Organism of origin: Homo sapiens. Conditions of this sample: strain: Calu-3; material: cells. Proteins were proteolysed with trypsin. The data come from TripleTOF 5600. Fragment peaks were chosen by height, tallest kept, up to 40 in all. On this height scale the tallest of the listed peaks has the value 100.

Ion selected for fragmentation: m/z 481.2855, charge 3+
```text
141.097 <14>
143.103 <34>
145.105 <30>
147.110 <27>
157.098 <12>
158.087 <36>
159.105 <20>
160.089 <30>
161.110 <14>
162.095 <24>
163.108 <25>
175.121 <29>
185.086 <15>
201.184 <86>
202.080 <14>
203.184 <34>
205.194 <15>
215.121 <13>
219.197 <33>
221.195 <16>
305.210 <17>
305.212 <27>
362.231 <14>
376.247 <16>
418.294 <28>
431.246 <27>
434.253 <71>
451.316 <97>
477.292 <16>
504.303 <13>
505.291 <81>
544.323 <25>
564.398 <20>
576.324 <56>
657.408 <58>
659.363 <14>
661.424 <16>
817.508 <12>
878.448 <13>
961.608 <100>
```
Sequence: (+304.21)-EAATSNLK(+304.21), probability 0.99
PTMs: an iTRAQ 8-plex tag on the N-terminus and an iTRAQ 8-plex tag on K8
Backbone bonds with an ion: 5 of 7
From protein: Serine/threonine-protein phosphatase 2A 65 kDa regulatory subunit A alpha isoform (PPP2R1A, P30153)
Protein positions: 460-467
Precursor neutral mass: 1440.835 Da
Residues the ladder does not order: T4-N6
Peak labels: y1 = 451.32, b2 = 505.29, b1 = 434.25, b3 = 576.32, intact tag = 305.21, y2 = 564.40, a2 = 477.29, b4-H2O = 659.36, b6 = 878.45